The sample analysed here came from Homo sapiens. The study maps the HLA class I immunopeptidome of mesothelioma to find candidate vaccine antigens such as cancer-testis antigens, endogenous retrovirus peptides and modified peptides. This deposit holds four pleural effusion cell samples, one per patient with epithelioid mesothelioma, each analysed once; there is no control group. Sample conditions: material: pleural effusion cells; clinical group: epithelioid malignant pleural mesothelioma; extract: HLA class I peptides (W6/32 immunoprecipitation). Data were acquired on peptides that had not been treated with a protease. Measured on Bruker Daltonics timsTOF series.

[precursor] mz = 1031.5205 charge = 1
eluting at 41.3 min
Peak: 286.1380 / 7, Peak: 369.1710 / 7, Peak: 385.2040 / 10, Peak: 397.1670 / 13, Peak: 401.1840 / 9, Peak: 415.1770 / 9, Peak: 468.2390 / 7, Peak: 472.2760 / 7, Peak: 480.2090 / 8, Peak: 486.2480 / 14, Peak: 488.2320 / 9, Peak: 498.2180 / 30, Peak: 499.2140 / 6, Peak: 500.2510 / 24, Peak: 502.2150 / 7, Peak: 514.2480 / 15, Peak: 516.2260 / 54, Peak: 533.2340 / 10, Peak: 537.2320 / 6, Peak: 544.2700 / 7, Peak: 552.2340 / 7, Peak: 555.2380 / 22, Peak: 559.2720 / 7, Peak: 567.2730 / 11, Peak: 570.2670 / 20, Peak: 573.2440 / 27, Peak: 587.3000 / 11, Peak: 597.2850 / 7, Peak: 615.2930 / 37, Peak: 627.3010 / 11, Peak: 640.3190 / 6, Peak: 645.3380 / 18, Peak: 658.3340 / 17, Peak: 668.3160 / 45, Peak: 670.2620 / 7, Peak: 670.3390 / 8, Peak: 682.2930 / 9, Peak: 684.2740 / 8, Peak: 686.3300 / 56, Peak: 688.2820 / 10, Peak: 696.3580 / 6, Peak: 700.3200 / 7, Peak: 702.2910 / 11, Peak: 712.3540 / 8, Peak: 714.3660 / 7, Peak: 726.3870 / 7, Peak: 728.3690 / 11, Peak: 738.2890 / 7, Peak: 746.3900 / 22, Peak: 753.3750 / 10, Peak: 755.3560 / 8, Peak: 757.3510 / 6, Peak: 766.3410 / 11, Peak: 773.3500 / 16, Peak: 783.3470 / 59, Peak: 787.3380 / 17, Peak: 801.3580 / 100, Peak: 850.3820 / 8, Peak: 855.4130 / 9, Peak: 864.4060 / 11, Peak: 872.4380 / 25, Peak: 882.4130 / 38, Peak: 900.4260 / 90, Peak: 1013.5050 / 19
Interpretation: GEVTEGLDVL
Certainty: 99%
Could also be: -
Formula: C44H74N10O18
Calculated monoisotopic mass: 1030.5183 Da
Mass error: -4.9 ppm
Matched intensity: 59%
Cleavages seen: 7 of 9
Interpreted peaks:
Peak: 286.1380 / 7 "b3+", Peak: 369.1710 / 7 "n/a", Peak: 385.2040 / 10 "int. GLDV", Peak: 397.1670 / 13 "n/a", Peak: 401.1840 / 9 "n/a", Peak: 415.1770 / 9 "int. EGLD", Peak: 468.2390 / 7 "n/a", Peak: 472.2760 / 7 "n/a", Peak: 480.2090 / 8 "n/a", Peak: 486.2480 / 14 "n/a", Peak: 488.2320 / 9 "a5+", Peak: 498.2180 / 30 "b5-H2O+", Peak: 499.2140 / 6 "b5-H2O+ M+1", Peak: 500.2510 / 24 "n/a", Peak: 502.2150 / 7 "n/a", Peak: 514.2480 / 15 "n/a", Peak: 516.2260 / 54 "b5+", Peak: 533.2340 / 10 "n/a", Peak: 537.2320 / 6 "n/a", Peak: 544.2700 / 7 "n/a", Peak: 552.2340 / 7 "n/a", Peak: 555.2380 / 22 "b6-H2O+", Peak: 559.2720 / 7 "n/a", Peak: 567.2730 / 11 "n/a", Peak: 570.2670 / 20 "n/a", Peak: 573.2440 / 27 "b6+", Peak: 587.3000 / 11 "n/a", Peak: 597.2850 / 7 "n/a", Peak: 615.2930 / 37 "n/a", Peak: 627.3010 / 11 "n/a", Peak: 640.3190 / 6 "n/a", Peak: 645.3380 / 18 "y6+", Peak: 658.3340 / 17 "a7+", Peak: 668.3160 / 45 "b7-H2O+", Peak: 670.2620 / 7 "n/a", Peak: 670.3390 / 8 "n/a", Peak: 682.2930 / 9 "n/a", Peak: 684.2740 / 8 "n/a", Peak: 686.3300 / 56 "b7+", Peak: 688.2820 / 10 "n/a", Peak: 696.3580 / 6 "n/a", Peak: 700.3200 / 7 "n/a", Peak: 702.2910 / 11 "n/a", Peak: 712.3540 / 8 "n/a", Peak: 714.3660 / 7 "n/a", Peak: 726.3870 / 7 "n/a", Peak: 728.3690 / 11 "n/a", Peak: 738.2890 / 7 "n/a", Peak: 746.3900 / 22 "y7+", Peak: 753.3750 / 10 "n/a", Peak: 755.3560 / 8 "n/a", Peak: 757.3510 / 6 "n/a", Peak: 766.3410 / 11 "n/a", Peak: 773.3500 / 16 "n/a", Peak: 783.3470 / 59 "b8-H2O+", Peak: 787.3380 / 17 "n/a", Peak: 801.3580 / 100 "b8+", Peak: 850.3820 / 8 "n/a", Peak: 855.4130 / 9 "n/a", Peak: 864.4060 / 11 "n/a", Peak: 872.4380 / 25 "a9+", Peak: 882.4130 / 38 "b9-H2O+", Peak: 900.4260 / 90 "b9+", Peak: 1013.5050 / 19 "parent-H2O+"